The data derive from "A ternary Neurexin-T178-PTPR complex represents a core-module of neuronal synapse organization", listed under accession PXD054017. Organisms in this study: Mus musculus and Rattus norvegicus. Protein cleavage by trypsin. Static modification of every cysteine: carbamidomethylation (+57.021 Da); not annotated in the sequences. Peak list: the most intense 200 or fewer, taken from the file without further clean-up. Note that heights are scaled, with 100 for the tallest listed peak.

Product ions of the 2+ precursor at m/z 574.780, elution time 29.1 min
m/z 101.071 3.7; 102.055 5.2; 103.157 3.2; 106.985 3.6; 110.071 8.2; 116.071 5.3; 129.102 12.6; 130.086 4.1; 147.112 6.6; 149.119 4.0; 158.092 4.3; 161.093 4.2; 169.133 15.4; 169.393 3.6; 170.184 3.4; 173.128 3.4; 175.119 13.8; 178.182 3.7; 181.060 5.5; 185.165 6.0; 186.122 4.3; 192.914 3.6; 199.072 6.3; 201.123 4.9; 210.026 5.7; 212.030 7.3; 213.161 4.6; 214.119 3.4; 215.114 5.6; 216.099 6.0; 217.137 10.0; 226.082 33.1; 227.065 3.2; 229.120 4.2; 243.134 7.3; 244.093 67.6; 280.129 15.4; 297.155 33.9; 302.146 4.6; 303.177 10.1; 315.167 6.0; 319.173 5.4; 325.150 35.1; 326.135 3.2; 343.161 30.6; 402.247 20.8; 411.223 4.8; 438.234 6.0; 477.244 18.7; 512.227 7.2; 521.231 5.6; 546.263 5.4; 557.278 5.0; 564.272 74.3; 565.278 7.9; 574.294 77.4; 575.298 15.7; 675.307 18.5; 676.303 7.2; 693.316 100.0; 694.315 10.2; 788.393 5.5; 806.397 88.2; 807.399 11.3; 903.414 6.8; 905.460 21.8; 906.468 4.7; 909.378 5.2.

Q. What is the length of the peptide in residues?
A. The peptide has 11 residues.

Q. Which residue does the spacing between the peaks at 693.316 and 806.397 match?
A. The gap equals 113.081 and corresponds to leucine or isoleucine (L/I), which has a residue mass of 113.084.

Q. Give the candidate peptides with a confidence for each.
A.
1. ENVLESGTSGR - secure, 99%

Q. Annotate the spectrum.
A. 102.06: a(1), 158.09: y(1)-NH3, 175.12: y(1), 185.17: internal VL-CO, 186.12: internal NV-CO, 213.16: internal VL, 214.12: internal NV, 215.11: y(2)-NH3, 216.10: a(2), 226.08: b(2)-H2O, 227.07: b(2)-NH3, 243.13: internal LE, 244.09: b(2), 302.15: y(3)-NH3, 315.17: a(3), 319.17: y(3), 325.15: b(3)-H2O, 326.14: b(3)-NH3, 343.16: b(3), 438.23: b(4)-H2O, 477.24: y(5), 546.26: y(6)-H2O, 564.27: y(6), 565.28: y(6) isotope, 675.31: y(7)-H2O, 693.32: y(7), 694.32: y(7) isotope, 788.39: y(8)-H2O, 806.40: y(8), 807.40: y(8) isotope, 905.46: y(9), 906.47: y(9) isotope

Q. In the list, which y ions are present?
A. y1, y3, y5, y6, y7, y8 and y9.

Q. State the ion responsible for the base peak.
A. Peak m/z 693.316 -> y(7): the last 7 residues (ESGTSGR), charge 1+.